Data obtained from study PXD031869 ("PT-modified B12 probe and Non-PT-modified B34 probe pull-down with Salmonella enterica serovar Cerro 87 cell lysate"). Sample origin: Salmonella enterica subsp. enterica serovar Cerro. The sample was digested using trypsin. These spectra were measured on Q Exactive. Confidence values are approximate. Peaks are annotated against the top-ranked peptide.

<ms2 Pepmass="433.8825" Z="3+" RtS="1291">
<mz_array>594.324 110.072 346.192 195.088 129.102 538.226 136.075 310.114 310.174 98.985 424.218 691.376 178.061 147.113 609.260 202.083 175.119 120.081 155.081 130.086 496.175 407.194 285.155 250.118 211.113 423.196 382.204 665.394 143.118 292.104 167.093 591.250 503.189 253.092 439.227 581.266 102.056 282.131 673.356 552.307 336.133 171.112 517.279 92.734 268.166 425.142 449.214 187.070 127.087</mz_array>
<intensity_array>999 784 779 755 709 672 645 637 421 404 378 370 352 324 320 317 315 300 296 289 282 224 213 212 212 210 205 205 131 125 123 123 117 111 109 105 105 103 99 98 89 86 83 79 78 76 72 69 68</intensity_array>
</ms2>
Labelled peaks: 147.113 (y1 +K); 310.174 (y2 +Y); 424.218 (y3 +N); 594.324 (y5 +GL); 691.376 (y6 +P); 346.192 (y6++); 439.227 (y8++ +DA); 195.088 (b2 +GH); 310.114 (b3 +D); 423.196 (b4 +I); 538.226 (b5 +D); 609.260 (b6 +A); 129.102 (y1-H2O); 130.086 (y1-NH3); 407.194 (y3-NH3); 292.104 (b3-H2O); 591.250 (b6-H2O); 167.093 (a2); 581.266 (a6); 127.087 (int(PG-CO)); 143.118 (int(GL-CO)); 155.081 (int(PG)); 171.112 (int(GL)); 187.070 (int(DA)); 253.092 (int(HD)); 268.166 (int(PGL)); 285.155 (int(GLN)); 110.072 (Imm-H); 136.075 (Imm-Y)
Rank 1: GHDIDAPGLNYK (confident)
Monoisotopic mass: 1298.6255 Da
Explained intensity: 73%
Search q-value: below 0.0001
Precursor neutral mass: 1298.626 Da
Order not fixed by the main ion series: G1-H2, G8-L9